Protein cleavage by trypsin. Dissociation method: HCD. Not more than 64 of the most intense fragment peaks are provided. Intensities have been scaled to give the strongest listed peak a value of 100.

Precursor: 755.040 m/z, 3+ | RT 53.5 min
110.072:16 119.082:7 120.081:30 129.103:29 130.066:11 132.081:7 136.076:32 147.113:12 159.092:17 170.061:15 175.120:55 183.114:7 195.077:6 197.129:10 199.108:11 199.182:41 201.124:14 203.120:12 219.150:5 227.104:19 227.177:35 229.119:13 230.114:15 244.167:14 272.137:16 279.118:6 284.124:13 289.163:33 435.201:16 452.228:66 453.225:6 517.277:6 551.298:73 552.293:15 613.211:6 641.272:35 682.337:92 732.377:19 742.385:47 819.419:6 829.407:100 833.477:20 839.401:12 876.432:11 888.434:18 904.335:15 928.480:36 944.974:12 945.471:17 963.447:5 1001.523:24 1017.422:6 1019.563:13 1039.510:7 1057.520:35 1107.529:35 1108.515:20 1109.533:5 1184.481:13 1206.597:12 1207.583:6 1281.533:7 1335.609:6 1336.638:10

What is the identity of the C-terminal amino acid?
Arginine, i.e. R.

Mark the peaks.
y6 at 829.407; y5 at 682.337; y4 at 551.298; y3 at 452.228; y1 at 175.120; y7 at 928.480; y8 at 1057.520; b12 at 1107.529; y2 at 289.163; imm Y at 136.076; imm F at 120.081; b7 at 732.377; b10-H2O at 945.471; y3-NH3 at 435.201; y2-NH3 at 272.137; internal VE-CO at 201.124; internal VE at 229.119; b13 at 1206.597; b9 at 876.432; y8-H2O at 1039.510; b8 at 819.419; internal FM at 279.118; b14 at 1335.609

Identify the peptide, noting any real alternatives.
GANSFRVSGSSGVEVFMVYNR, probability 99%

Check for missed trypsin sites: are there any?
1: after R6.

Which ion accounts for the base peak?
The peak at m/z 829.407 is the ion y6, which here means the last 6 residues (FMVYNR), charge 1+.

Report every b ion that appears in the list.
b7, b8, b9, b12, b13 and b14.

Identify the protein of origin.
Protein-arginine deiminase type-1 (PADI1, Q9ULC6), residues 36 to 56.